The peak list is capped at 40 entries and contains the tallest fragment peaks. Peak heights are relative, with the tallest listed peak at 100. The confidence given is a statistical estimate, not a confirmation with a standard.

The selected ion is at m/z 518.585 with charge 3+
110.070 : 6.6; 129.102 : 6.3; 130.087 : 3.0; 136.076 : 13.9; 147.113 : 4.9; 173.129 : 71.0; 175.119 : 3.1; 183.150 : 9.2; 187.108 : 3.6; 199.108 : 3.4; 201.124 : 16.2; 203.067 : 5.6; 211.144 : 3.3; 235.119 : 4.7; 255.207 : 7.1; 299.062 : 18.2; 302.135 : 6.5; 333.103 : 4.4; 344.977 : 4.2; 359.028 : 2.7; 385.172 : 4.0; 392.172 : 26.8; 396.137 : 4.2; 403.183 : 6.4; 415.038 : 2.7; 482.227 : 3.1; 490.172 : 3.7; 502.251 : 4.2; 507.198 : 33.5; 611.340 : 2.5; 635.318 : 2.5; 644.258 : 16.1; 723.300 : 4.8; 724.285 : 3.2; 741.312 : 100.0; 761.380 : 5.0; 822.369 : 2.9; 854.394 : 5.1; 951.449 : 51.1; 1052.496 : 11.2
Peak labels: 147.113 = y1 +K; 822.369 = y7; 129.102 = y1-H2O; 130.087 = y1-NH3; 136.076 = Y immonium
Candidates, best first:
1. QAYAGQISVEEAC(+57.02)K	60%

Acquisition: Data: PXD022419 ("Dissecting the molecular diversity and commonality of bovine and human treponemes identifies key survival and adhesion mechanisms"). Recorded for this sample: organism: Treponema phagedenis; material: cell pellet. The enzyme used for digestion was trypsin. MS used: Q Exactive.